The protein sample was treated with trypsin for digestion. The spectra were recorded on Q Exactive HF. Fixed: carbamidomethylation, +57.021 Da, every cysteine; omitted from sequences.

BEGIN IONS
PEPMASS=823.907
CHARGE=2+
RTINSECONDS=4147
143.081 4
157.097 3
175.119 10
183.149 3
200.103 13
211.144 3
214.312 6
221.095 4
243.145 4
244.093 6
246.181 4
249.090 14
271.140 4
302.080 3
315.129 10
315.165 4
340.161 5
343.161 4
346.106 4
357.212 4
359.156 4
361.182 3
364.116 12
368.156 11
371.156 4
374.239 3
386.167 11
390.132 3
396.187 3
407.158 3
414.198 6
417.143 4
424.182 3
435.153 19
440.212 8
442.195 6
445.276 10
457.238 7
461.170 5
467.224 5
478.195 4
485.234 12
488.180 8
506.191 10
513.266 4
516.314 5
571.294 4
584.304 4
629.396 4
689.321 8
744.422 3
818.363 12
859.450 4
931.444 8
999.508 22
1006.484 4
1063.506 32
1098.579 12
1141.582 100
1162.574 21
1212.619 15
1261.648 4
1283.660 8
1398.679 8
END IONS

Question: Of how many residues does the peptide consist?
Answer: 17 residues in total.

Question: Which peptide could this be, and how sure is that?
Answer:
1) AAGADVVGM[+15.9949]DDLAAQVK	very strong, 99%

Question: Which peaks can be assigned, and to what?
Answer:
b2: 143.081
b3: 200.103
a4: 243.145
int GAD: 244.093
y2: 246.181
b4: 271.140
int AGAD: 315.129
int GADV: 343.161
y3-NH3: 357.212
b5-H2O: 368.156
y3: 374.239
b5: 386.167
y4: 445.276
a6: 457.238
b6-H2O: 467.224
b6: 485.234
y5: 516.314
b7: 584.304
y6: 629.396
y7: 744.422
y8: 859.450
y10-CH4SO: 999.508
y9: 1006.484
y10: 1063.506
y11-CH4SO: 1098.579
y11: 1162.574
y12: 1261.648

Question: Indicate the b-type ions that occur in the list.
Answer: b2, b3, b4, b5, b6 and b7.

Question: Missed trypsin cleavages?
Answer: Count: 0.

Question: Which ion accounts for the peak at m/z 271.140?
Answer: The peak at m/z 271.140 is assigned to b4, which represents the first 4 residues (AAGA), charge 1+.

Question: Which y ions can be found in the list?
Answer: y2, y3, y4, y5, y6, y7, y8, y9, y10, y11 and y12.